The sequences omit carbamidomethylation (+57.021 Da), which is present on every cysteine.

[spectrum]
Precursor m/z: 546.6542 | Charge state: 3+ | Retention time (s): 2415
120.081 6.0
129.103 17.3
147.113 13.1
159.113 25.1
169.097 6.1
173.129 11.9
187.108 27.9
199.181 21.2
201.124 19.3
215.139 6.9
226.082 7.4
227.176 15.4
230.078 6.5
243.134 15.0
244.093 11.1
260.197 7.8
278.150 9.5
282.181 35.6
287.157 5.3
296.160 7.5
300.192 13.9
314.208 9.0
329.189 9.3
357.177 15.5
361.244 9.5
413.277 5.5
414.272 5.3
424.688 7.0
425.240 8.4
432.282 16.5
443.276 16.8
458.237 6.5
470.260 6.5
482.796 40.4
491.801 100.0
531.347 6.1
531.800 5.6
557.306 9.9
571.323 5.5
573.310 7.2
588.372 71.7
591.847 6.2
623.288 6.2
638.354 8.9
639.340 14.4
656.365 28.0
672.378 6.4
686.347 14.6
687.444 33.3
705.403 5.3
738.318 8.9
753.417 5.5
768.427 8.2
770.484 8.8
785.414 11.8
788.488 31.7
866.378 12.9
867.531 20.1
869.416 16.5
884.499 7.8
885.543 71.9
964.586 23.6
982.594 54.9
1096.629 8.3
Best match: VSLLQN[Deamidated]PPTVGVATLK
How sure: 50%
Lower-ranked matches: VSLLQ[Deamidated]NPPTVGVATLK [45%]
Too few site-determining ions to place the modification firmly.
Protein: V-set and immunoglobulin domain-containing protein 2 (VSIG2, Q96IQ7)
Residues: 92-107
Species: Homo sapiens
Observed mass: 1636.941 Da
Labelled peaks (first sequence): y1-H2O at 129.103 | y1 at 147.113 | a2 at 159.113 | b2-H2O at 169.097 | int(SL-CO) at 173.129 | b2 at 187.108 | int(LL-CO) at 199.181 | int(SL) at 201.124 | int(TL) at 215.139 | int(LL) at 227.176 | int(QN[Deamidated]) at 244.093 | y2 at 260.197 | int(PPT-H2O) at 278.150 | b3-H2O at 282.181 | int(PPT) at 296.160 | b3 at 300.192 | int(SLL) at 314.208 | int(LQN[Deamidated]) at 357.177 | y3 at 361.244 | b4 at 413.277 | y4-H2O at 414.272 | y4 at 432.282 | y9^2+ at 443.276 | int(LLQN[Deamidated]) at 470.260 | y10-H2O^2+ at 482.796 | y10^2+ at 491.801 | y5 at 531.347 | y6 at 588.372 | b6-H2O at 638.354 | b6-NH3 at 639.340 | b6 at 656.365 | y7 at 687.444 | b7 at 753.417 | y8-H2O at 770.484 | y8 at 788.488 | y9-H2O at 867.531 | y9 at 885.543 | y10-H2O at 964.586 | y10 at 982.594

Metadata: Species of origin: Homo sapiens. Proteolysis: trypsin. MS2 fragmentation method: HCD.